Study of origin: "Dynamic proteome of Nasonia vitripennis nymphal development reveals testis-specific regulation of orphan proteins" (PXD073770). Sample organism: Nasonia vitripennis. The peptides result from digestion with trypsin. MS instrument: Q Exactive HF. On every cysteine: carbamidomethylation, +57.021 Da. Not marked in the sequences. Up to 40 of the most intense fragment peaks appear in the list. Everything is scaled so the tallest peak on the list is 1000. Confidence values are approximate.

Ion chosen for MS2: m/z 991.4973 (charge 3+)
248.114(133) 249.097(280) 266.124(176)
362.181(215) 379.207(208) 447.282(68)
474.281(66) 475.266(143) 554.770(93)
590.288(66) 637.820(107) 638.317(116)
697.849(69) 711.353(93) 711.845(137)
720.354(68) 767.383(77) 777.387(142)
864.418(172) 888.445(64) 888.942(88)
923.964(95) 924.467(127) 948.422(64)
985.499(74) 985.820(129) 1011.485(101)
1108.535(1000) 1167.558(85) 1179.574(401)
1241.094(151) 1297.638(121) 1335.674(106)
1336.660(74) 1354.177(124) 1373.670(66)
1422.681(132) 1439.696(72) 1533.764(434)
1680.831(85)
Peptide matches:
#1 QHLIFTAETHNFPTGVAPFSGATTGTGGR: 0.99
Modified residues: none; Monoisotopic mass: 2971.4577 Da; Error: +4.2 ppm; Backbone bonds with an ion: 13 of 28; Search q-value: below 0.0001; From protein: Phosphoribosylformylglycinamidine synthase (A0A7M7QV66); Precursor neutral mass: 2971.470 Da; Residues whose order the peaks leave open: Q1-H2, T6-N11, P13-T14, G15-V16, A22-R29
Peak annotations:
248.114(133)[b2-H2O] 249.097(280)[b2-NH3] 266.124(176)[b2]
362.181(215)[b3-NH3] 379.207(208)[b3] 447.282(68)[unassigned]
474.281(66)[b4-H2O] 475.266(143)[b4-NH3] 554.770(93)[y12 2+]
590.288(66)[y13 2+] 637.820(107)[b11-H2O 2+] 638.317(116)[b11-NH3 2+]
697.849(69)[unassigned] 711.353(93)[b12-H2O 2+] 711.845(137)[b12-NH3 2+]
720.354(68)[y8] 767.383(77)[y17 2+] 777.387(142)[y9]
864.418(172)[y10] 888.445(64)[b16-H2O 2+] 888.942(88)[b16-NH3 2+]
923.964(95)[b17-H2O 2+] 924.467(127)[b17-NH3 2+] 948.422(64)[unassigned]
985.499(74)[parent-H2O 3+] 985.820(129)[parent-NH3 3+] 1011.485(101)[y11]
1108.535(1000)[y12] 1167.558(85)[y24 2+] 1179.574(401)[y13]
1241.094(151)[y25 2+] 1297.638(121)[y26 2+] 1335.674(106)[y15]
1336.660(74)[unassigned] 1354.177(124)[y27 2+] 1373.670(66)[unassigned]
1422.681(132)[unassigned] 1439.696(72)[b12] 1533.764(434)[y17]
1680.831(85)[y18]